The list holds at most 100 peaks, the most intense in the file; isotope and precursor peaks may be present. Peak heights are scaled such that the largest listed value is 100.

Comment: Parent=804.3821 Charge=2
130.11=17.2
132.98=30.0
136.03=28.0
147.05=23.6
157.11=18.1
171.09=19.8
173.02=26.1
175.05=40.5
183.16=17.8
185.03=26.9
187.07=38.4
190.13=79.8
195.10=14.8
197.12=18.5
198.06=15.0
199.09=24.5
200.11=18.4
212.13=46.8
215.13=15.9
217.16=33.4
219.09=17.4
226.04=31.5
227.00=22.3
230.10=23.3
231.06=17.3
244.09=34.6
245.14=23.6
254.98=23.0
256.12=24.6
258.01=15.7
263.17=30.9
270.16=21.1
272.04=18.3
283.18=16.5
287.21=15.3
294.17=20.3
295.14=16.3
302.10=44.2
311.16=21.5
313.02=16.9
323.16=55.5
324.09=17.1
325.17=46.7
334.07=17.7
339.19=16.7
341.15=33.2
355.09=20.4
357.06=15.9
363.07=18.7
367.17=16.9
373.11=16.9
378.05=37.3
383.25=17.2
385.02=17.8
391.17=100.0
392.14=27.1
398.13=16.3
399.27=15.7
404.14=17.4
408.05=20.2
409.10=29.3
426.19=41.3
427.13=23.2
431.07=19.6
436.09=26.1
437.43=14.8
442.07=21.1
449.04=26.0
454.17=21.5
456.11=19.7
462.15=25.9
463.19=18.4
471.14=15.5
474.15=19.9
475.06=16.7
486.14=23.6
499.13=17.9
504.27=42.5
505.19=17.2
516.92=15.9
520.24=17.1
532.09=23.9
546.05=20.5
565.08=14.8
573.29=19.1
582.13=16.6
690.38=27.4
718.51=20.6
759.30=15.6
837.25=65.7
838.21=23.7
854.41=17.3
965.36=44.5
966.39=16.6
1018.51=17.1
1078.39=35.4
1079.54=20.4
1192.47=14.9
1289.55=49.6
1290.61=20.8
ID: (ac)-M(ox)EPNLQFWISER (near certain)
Mods: acetylation on the N-terminus and oxidation on M1
Chemical formula: C72H106N18O22S
Theoretical neutral mass: 1606.7450 Da
Precursor mass error: +2.9 ppm
Matched intensity: 27%
Cleavages seen: 10 of 11
From protein: Sideroflexin-4 (Sfxn4, Q925N1)
Location: 1-12
Protein's organism: Mus musculus
Order not shown by the fragments: S10-E11
What each peak is: [(157.11, "y1-H2O"), (175.05, "y1"), (190.13, "b1"), (373.11, "y3-H2O"), (391.17, "y3"), (392.14, "y3 13C"), (398.13, "b3-H2O"), (504.27, "y4"), (505.19, "y4 13C"), (690.38, "y5"), (837.25, "y6"), (838.21, "y6 13C"), (965.36, "y7"), (966.39, "y7 13C"), (1078.39, "y8"), (1079.54, "y8 13C"), (1192.47, "y9"), (1289.55, "y10"), (1290.61, "y10 13C")]

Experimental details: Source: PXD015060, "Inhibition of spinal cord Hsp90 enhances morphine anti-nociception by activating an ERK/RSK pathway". Organism of origin: Mus musculus. Instrument | Orbitrap Fusion Lumos. MS2 resolution: low (0.5 m/z tolerance).